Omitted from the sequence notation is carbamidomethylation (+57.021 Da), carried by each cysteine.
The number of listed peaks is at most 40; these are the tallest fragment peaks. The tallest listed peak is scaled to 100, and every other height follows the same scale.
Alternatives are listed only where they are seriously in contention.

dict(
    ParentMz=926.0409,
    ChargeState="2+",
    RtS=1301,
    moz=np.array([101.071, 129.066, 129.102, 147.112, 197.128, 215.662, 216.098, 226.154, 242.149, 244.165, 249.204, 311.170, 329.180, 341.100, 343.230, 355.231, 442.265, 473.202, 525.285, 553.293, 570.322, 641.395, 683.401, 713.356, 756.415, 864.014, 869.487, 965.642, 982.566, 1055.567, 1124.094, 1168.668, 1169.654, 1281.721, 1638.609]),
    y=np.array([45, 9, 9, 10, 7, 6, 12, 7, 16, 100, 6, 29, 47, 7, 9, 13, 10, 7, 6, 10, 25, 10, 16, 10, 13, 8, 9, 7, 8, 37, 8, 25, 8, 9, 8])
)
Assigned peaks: 147.112 [y1], 244.165 [y2], 343.230 [y3], 641.395 [y6], 756.415 [y7], 1168.668 [y10], 869.487 [y15^2], 329.180 [b3], 442.265 [b4], 570.322 [b5], 683.401 [b6], 982.566 [b8], 129.102 [y1-H2O], 226.154 [y2-H2O], 311.170 [b3-H2O], 553.293 [b5-NH3], 197.128 [int VP], 216.098 [int SQ], 242.149 [int QI], 355.231 [int IQL], 101.071 [imm Q]
ID: ISQIQLIWLDGQLVPK
Confidence in the match: 99%
Modified residues: none
Formula: C87H143N21O23
Theoretical neutral mass: 1850.0666 Da
Precursor mass error: +0.4 ppm
Cleavages seen: 11 of 15
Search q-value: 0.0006

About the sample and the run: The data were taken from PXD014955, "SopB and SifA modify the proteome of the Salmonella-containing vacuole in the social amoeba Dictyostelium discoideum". Species in the dataset: Dictyostelium discoideum and Salmonella enterica subsp. enterica serovar Typhimurium str. 14028S. Recorded for this sample: fraction: gel slice 1. The digesting enzyme was trypsin. These are HCD spectra acquired on Q Exactive.